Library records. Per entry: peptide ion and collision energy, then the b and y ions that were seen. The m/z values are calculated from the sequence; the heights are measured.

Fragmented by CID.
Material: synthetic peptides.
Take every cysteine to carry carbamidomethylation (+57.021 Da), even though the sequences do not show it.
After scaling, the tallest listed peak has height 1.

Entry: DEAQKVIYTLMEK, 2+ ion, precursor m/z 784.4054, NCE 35
1421.698(0.10) b12
1323.734(0.06) y11
1292.656(0.09) b11
1252.697(0.05) y10
1161.615(0.11) b10
1124.638(0.53) y9
1048.531(0.09) b9
996.543(0.99) y8
947.483(0.15) b8
897.475(1.00) y7
726.892(0.51) y12(2+)
711.353(0.04) b12(2+)
671.336(0.41) b6
662.371(0.58) y11(2+)
626.852(0.08) y10(2+)
621.328(0.23) y5
581.311(0.02) b10(2+)
572.267(0.12) b5
562.823(0.06) y9(2+)
524.769(0.06) b9(2+)
520.280(0.15) y4
498.775(0.01) y8(2+)
444.173(0.12) b4
407.196(0.18) y3
316.114(0.14) b3
276.155(0.06) y2
245.077(0.18) b2

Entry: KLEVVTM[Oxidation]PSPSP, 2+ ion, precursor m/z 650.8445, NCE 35
1185.618(0.54) b11
1098.586(0.02) b10
1059.503(0.03) y10
1001.534(1.00) b9
930.460(0.09) y9
914.502(0.02) b8
831.392(0.40) y8
817.449(0.64) b7
732.323(0.55) y7
670.413(0.29) b6
631.276(0.31) y6
593.313(0.91) b11(2+)
569.366(0.78) b5
549.797(0.07) b10(2+)
501.270(0.08) b9(2+)
484.240(0.54) y5
470.297(0.37) b4
387.187(0.02) y4
371.229(0.08) b3
300.155(0.40) y3
242.186(0.01) b2
203.103(0.01) y2

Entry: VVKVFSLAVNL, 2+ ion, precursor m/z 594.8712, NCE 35
1089.667(0.01) y10
1057.641(0.07) b10
990.598(0.29) y9
943.598(1.00) b9
862.503(0.27) y8
844.529(0.43) b8
773.492(0.86) b7
763.435(0.16) y7
660.408(0.19) b6
616.366(0.33) y6
573.376(0.74) b5
545.337(0.09) y10(2+)
529.334(0.90) y5
495.803(0.05) y9(2+)
472.302(0.17) b9(2+)
426.307(0.13) b4
422.768(0.06) b8(2+)
416.250(0.34) y4
345.213(0.16) y3
327.239(0.09) b3
246.145(0.39) y2
199.144(0.05) b2

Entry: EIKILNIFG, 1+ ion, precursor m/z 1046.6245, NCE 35
971.592(0.55) b8
917.582(0.15) y8
824.524(1.00) b7
804.498(0.24) y7
711.440(0.21) b6
676.403(0.30) y6
597.397(0.23) b5
563.319(0.11) y5
484.313(0.24) b4
450.235(0.03) y4
371.229(0.05) b3

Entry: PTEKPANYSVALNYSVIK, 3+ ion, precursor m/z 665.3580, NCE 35
1158.579(0.04) b11
1093.625(0.12) y10
1087.542(0.08) b10
1006.593(0.24) y9
988.473(0.11) b9
949.007(0.10) y17(2+)
924.481(0.25) b17(2+)
907.525(1.00) y8
901.441(0.09) b8
898.483(0.17) y16(2+)
867.938(0.13) b16(2+)
836.488(0.79) y7
833.962(0.04) y15(2+)
818.404(0.12) b15(2+)
774.888(0.18) b14(2+)
769.914(0.03) y14(2+)
738.378(0.08) b7
723.404(0.67) y6
721.388(0.03) y13(2+)
693.357(0.16) b13(2+)
685.869(0.04) y12(2+)
636.335(0.34) b12(2+)
628.848(0.11) y11(2+)
624.335(0.06) b6
609.361(0.24) y5
579.793(0.50) b11(2+)
553.298(0.02) b5
547.316(0.02) y10(2+)
544.275(0.23) b10(2+)
503.800(0.08) y9(2+)
494.740(0.19) b9(2+)
456.245(0.10) b4
454.266(0.07) y8(2+)
451.224(0.11) b8(2+)
446.297(0.19) y4
418.747(0.03) y7(2+)
369.693(0.01) b7(2+)
359.265(0.06) y3
328.150(0.03) b3
260.197(0.06) y2
199.108(0.01) b2

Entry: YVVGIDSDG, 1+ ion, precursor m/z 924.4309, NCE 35
849.399(0.78) b8
761.368(0.02) y8
734.372(0.24) b7
662.299(1.00) y7
647.340(0.30) b6
563.231(0.33) y6
532.313(0.41) b5
506.209(0.07) y5
419.229(0.12) b4
393.125(0.05) y4
362.207(0.03) b3
263.139(0.02) b2

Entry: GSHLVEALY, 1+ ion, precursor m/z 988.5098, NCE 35
844.456(0.03) y7
807.436(1.00) b8
694.352(0.27) b7
623.315(0.07) b6
494.272(0.06) b5
395.204(0.02) b4